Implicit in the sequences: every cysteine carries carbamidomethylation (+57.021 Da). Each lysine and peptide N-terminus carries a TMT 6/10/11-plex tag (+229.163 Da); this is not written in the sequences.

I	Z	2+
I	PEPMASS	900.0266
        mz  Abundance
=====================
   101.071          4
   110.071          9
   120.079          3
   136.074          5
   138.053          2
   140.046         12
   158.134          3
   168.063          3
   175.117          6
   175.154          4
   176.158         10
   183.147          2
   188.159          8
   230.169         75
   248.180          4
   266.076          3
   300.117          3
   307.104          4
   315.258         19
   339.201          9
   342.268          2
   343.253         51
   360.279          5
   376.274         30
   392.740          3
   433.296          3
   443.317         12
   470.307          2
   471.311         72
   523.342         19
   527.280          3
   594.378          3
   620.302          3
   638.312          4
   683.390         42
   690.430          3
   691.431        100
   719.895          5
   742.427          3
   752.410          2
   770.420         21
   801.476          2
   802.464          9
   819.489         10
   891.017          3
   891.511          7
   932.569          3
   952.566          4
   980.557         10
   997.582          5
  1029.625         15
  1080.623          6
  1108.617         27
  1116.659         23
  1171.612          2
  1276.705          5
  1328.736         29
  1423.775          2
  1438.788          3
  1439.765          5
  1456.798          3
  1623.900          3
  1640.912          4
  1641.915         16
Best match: LQPDSPLQPAFK [firm]
Monoisotopic mass: 1798.0395 Da | Mass error: -0.5 ppm | Bonds covered: 10 of 11 | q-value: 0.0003 | From protein: MACPF domain-containing protein (NEMVEDRAFT_v1g115372, A7SEK6) | Residues: 121-132 | Taxon: Nematostella vectensis | Precursor neutral mass: 1798.039 Da | Order taken from the database: P3-D4
Peaks accounted for: 101.071: imm. Q | 120.079: imm. F | 230.169: cleaved tag | 300.117: int. PDS | 315.258: a1 | 339.201: int. PLQ | 343.253: b1 | 376.274: y1 | 443.317: a2 | 471.311: b2 | 523.342: y2 | 594.378: y3 | 638.312: int. PDSPLQ | 683.390: b4 | 691.431: y4 | 719.895: y11-H2O(2+) | 742.427: a5 | 752.410: b5-H2O | 770.420: b5 | 802.464: y5-NH3 | 819.489: y5 | 891.017: p-H2O(2+) | 891.511: p-NH3(2+) | 932.569: y6 | 952.566: a7 | 980.557: b7 | 1029.625: y7 | 1080.623: a8 | 1108.617: b8 | 1116.659: y8 | 1276.705: b10 | 1328.736: y10 | 1423.775: b11 | 1438.788: y11-H2O | 1439.765: y11-NH3 | 1456.798: y11

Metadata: The biological material was derived from Nematostella vectensis. Sample conditions: material: decellularized mesoglea (extracellular matrix). The protease used was trypsin. Source instrument: Q Exactive.